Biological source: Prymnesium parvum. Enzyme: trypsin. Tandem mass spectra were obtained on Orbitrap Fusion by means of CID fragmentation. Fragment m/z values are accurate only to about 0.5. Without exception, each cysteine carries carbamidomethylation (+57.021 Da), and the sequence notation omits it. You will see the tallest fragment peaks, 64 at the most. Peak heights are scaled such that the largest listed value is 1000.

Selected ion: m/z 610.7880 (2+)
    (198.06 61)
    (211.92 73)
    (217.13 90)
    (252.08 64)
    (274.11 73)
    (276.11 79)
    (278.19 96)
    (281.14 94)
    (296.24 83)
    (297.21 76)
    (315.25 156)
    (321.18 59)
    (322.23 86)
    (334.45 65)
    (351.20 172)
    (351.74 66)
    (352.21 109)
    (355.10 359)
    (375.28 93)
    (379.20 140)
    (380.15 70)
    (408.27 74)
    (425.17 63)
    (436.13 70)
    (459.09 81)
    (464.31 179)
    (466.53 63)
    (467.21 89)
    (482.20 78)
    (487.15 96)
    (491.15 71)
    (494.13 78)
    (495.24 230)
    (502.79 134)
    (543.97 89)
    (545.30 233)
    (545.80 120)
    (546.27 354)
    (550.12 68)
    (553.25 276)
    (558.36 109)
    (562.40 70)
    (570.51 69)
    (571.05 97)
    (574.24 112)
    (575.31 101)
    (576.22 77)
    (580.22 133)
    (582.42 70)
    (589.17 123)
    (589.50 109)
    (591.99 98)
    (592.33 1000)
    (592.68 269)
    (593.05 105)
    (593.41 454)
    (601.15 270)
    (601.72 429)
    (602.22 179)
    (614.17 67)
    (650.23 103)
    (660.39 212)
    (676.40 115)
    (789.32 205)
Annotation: b2 at 217.13 | a3 at 276.11 | y3 at 375.28 | y9^2 at 502.79 | y5 at 545.30 | parent-H2O^2 at 601.72 | y6 at 660.39 | b6 at 676.40 | y7 at 789.32
Putative peptide: DTSKEDAVAER
Est. probability: 0.99
Calculated monoisotopic mass: 1219.5681 Da; Mass error: -5.4 ppm; Explained intensity: 17%; Bonds covered: 5 of 10; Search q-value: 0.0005; Protein's organism: Prymnesium parvum; Order not fixed by the main ion series: D1-T2, S3-K4, A7-V8, A9-R11